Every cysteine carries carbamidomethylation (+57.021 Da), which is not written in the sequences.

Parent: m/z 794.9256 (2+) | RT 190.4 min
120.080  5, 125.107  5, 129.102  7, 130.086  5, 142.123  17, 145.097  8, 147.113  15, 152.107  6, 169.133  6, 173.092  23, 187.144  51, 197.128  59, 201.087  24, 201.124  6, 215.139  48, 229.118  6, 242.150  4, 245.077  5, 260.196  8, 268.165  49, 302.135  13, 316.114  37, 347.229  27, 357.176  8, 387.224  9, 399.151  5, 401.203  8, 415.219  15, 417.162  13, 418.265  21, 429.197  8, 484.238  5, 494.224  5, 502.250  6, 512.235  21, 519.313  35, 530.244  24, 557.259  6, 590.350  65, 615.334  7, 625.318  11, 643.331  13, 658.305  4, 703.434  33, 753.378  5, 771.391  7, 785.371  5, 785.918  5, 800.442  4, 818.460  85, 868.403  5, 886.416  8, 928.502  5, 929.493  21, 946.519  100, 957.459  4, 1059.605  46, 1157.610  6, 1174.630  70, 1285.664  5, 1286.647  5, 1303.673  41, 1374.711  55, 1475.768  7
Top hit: LTAEDLQDIATASLK, 99%
Molecular formula: C68H117N17O26; Share of listed intensity explained: 94%; Cleavages seen: 14 of 14; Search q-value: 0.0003
Peak identities:
y1+: 147.113
y2+: 260.196
y3+: 347.229
y4+: 418.265
y5+: 519.313
y6+: 590.350
y7+: 703.434
y8+: 818.460
y9+: 946.519
y10+: 1059.605
y11+: 1174.630
y12+: 1303.673
y13+: 1374.711
y14+: 1475.768
b2+: 215.139
b4+: 415.219
b5+: 530.244
b6+: 643.331
b7+: 771.391
b8+: 886.416
y1-H2O+: 129.102
y1-NH3+: 130.086
y9-H2O+: 928.502
y9-NH3+: 929.493
y11-NH3+: 1157.610
y12-H2O+: 1285.664
y12-NH3+: 1286.647
b2-H2O+: 197.128
b3-H2O+: 268.165
b5-H2O+: 512.235
b6-H2O+: 625.318
b7-H2O+: 753.378
b8-H2O+: 868.403
a2+: 187.144
a4+: 387.224
a5+: 502.250
a6+: 615.334
precursor-H2O++: 785.918
int(TA-CO): 145.097
int(TA): 173.092
int(AE): 201.087
int(SL): 201.124
int(DL): 229.118
int(LQ): 242.150
int(ED): 245.077
int(TAE): 302.135
int(AED): 316.114
int(DLQ): 357.176
int(DIAT): 401.203
int(TAED): 417.162
int(AEDL): 429.197

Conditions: Experimental condition: organism: Synechococcus; treatment: cyanophage infection. Cleavage enzyme: trypsin. Instrument = Q Exactive; fragmentation = HCD.